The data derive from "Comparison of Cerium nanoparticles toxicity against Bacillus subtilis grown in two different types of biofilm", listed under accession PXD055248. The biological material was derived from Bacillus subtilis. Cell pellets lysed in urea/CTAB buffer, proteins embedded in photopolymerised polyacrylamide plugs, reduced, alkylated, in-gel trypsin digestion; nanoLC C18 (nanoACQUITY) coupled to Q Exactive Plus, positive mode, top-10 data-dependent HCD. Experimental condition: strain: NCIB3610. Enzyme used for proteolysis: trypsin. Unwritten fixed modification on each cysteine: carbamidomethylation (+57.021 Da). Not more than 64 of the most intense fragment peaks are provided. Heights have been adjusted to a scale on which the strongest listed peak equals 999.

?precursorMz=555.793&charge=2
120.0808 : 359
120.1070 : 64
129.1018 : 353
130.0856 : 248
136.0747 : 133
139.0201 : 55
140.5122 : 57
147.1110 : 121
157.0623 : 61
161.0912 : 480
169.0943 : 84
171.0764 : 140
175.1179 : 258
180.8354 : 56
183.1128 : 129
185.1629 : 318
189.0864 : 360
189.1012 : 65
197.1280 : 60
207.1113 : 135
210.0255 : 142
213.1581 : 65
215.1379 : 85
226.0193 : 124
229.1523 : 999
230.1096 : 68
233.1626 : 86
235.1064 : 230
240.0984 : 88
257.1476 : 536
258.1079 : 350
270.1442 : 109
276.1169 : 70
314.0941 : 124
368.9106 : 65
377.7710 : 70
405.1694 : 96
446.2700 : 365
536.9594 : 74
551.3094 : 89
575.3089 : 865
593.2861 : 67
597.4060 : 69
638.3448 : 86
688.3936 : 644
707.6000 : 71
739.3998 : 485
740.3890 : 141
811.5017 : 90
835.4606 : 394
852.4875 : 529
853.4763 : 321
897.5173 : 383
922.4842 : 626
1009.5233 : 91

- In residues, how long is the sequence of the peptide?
  Number of residues: 10.

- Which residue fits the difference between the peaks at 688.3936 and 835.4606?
  The interval measures 147.0670 and matches phenylalanine (F), residue mass 147.0684.

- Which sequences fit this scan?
  * TSSFIQ[+0.9840]SLAR (0.99)

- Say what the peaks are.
  F immonium 120.08, a2 161.09, b2-H2O 171.08, y1 175.12, b2 189.09, internal SF-CO 207.11, internal SF 235.11, b3-H2O 258.11, b3 276.12, b4-H2O 405.17, y4 446.27, y5 575.31, y6 688.39, y7 835.46, y8 922.48, y9 1009.52

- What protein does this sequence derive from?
  Sporulation-specific N-acetylmuramoyl-L-alanine amidase (cwlC, Q06320), residues 156 to 165.